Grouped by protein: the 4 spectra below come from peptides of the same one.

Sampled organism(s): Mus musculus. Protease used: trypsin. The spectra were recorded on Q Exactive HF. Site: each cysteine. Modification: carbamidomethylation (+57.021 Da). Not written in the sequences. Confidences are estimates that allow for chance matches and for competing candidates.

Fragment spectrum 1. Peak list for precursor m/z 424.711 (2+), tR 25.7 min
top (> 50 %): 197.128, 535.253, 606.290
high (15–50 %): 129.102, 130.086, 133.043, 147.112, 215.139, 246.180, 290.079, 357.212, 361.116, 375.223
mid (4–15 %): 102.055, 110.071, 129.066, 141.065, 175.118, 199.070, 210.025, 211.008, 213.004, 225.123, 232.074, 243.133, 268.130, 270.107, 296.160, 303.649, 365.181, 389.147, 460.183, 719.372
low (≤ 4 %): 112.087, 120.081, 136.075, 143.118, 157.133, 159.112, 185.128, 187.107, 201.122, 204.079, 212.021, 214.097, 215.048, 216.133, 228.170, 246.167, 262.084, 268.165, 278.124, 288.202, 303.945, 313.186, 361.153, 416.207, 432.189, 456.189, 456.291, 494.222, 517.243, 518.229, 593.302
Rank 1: ELACEVK, 0.99
Peak annotations:
m/z 606.290: y5
m/z 535.253: y4
m/z 215.139: a2
m/z 147.112: y1
m/z 246.180: y2
m/z 361.116: internal ACE
m/z 357.212: y3-H2O
m/z 129.102: y1-H2O
m/z 133.043: imm. C(cam)
m/z 290.079: internal CE
m/z 130.086: y1-NH3
m/z 375.223: y3
m/z 303.649: y5++
m/z 225.123: b2-H2O
m/z 232.074: internal AC
m/z 102.055: a1
m/z 296.160: b3-H2O
m/z 389.147: internal CEV
m/z 243.133: b2
m/z 719.372: y6
m/z 460.183: internal ACEV
m/z 268.130: y4++
m/z 456.189: b4-H2O
m/z 157.133: internal LA-CO
m/z 185.128: internal LA
m/z 228.170: y2-H2O
m/z 518.229: y4-NH3
m/z 517.243: y4-H2O
m/z 204.079: internal AC-CO
m/z 262.084: internal CE-CO

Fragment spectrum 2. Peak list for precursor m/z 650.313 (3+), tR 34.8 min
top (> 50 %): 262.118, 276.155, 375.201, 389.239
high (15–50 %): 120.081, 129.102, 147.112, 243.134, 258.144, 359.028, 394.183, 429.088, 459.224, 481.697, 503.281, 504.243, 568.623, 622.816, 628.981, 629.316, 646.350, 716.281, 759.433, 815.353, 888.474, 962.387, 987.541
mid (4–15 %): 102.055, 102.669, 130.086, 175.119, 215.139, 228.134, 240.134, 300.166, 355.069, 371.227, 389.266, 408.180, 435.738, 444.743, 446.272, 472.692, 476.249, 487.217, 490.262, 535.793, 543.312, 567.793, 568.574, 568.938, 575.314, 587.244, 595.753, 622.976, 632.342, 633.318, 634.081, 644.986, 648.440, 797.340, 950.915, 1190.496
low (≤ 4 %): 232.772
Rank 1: EERGDEVM[Oxidation]VELAENGKK, 0.99
Peak annotations:
m/z 129.102: y1-H2O
m/z 815.353: b7
m/z 646.350: y6
m/z 147.112: y1
m/z 716.281: b6
m/z 759.433: y7
m/z 629.316: y6-NH3
m/z 481.697: b8++
m/z 888.474: y8
m/z 962.387: b8
m/z 987.541: y9
m/z 628.981: p-CH4SO+++
m/z 575.314: y5
m/z 797.340: b7-H2O
m/z 130.086: y1-NH3
m/z 472.692: b8-H2O++
m/z 1190.496: b10
m/z 595.753: b10++
m/z 446.272: y4
m/z 567.793: y10++
m/z 102.055: a1
m/z 408.180: b7++
m/z 444.743: y8++
m/z 587.244: b5
m/z 435.738: y8-H2O++
m/z 535.793: y10-CH4SO++
m/z 300.166: internal NGK

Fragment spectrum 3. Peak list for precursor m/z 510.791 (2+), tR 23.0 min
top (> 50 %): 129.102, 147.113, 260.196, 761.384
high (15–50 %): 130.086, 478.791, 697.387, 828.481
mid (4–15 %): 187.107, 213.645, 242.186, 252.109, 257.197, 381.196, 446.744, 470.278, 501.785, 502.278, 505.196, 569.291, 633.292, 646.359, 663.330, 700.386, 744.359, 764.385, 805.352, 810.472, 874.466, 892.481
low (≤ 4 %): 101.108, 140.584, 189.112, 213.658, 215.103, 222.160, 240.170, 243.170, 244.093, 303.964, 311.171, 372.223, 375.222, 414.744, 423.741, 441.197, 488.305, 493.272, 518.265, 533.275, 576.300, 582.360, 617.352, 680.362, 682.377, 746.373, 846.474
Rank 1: KKM[Oxidation]EIDLK, 0.99
Peak annotations:
m/z 260.196: y2
m/z 129.102: y1-H2O
m/z 147.113: y1
m/z 761.384: b6
m/z 478.791: p-CH4SO++
m/z 697.387: b6-CH4SO
m/z 130.086: y1-NH3
m/z 828.481: y7-CH4SO
m/z 700.386: y6-CH4SO
m/z 764.385: y6
m/z 892.481: y7
m/z 502.278: p-NH3++
m/z 810.472: b7-CH4SO
m/z 257.197: b2
m/z 505.196: internal M[Oxidation]EID
m/z 242.186: y2-H2O
m/z 874.466: b7
m/z 501.785: p-H2O++
m/z 744.359: b6-NH3
m/z 446.744: y7++
m/z 381.196: b6++
m/z 646.359: b5
m/z 101.108: a1
m/z 582.360: b5-CH4SO
m/z 243.170: y2-NH3
m/z 488.305: y4
m/z 533.275: b4
m/z 240.170: b2-NH3
m/z 518.265: internal KM[Oxidation]EI
m/z 617.352: y5
m/z 746.373: y6-H2O
m/z 414.744: y7-CH4SO++
m/z 846.474: a7
m/z 375.222: y3

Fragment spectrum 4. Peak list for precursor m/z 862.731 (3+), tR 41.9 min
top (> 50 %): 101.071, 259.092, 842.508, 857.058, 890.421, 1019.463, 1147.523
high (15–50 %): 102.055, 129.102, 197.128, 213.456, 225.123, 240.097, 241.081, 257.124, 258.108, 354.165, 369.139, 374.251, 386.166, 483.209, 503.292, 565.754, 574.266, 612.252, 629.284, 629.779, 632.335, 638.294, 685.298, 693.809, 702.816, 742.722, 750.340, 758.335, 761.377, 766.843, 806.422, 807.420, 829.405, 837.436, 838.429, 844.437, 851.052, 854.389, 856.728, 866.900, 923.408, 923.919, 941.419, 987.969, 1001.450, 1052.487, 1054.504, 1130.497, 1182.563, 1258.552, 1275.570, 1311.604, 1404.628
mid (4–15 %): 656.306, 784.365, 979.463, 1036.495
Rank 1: [Gln->pyro-Glu]-QLEEEKNSLQEQQEEEEEARK, 0.99
Peak annotations:
m/z 1019.463: y8
m/z 857.058: p-NH3+++
m/z 890.421: y7
m/z 1147.523: y9
m/z 259.092: internal EE
m/z 101.071: imm. Q
m/z 941.419: b8
m/z 258.108: internal QE
m/z 761.377: y6
m/z 102.055: imm. E
m/z 354.165: b3
m/z 241.081: internal EE-H2O
m/z 1054.504: b9
m/z 923.919: y15++
m/z 225.123: b2
m/z 632.335: y5
m/z 987.969: y16++
m/z 240.097: internal QE-H2O
m/z 1404.628: y11
m/z 866.900: y14++
m/z 629.779: y10-NH3++
m/z 1275.570: y10
m/z 629.284: y10-H2O++
m/z 503.292: y4
m/z 702.816: y11++
m/z 856.728: p-H2O+++
m/z 483.209: b4
m/z 1182.563: b10
m/z 1311.604: b11
m/z 374.251: y3
m/z 854.389: b7
m/z 1001.450: y8-H2O
m/z 612.252: b5
m/z 766.843: y12++
m/z 1130.497: y9-NH3
m/z 1052.487: y17++
m/z 197.128: a2
m/z 129.102: y1-H2O
m/z 758.335: y12-NH3++
m/z 923.408: b8-H2O
m/z 1258.552: y10-NH3
m/z 574.266: y9++
m/z 693.809: y11-H2O++
m/z 565.754: y9-NH3++
m/z 638.294: y10++
m/z 257.124: internal QQ
m/z 386.166: internal QEQ
m/z 784.365: b13++
m/z 656.306: b11++
m/z 1036.495: b9-H2O
m/z 979.463: y16-NH3++

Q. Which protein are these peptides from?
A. Myosin-10 (Myh10, Q61879).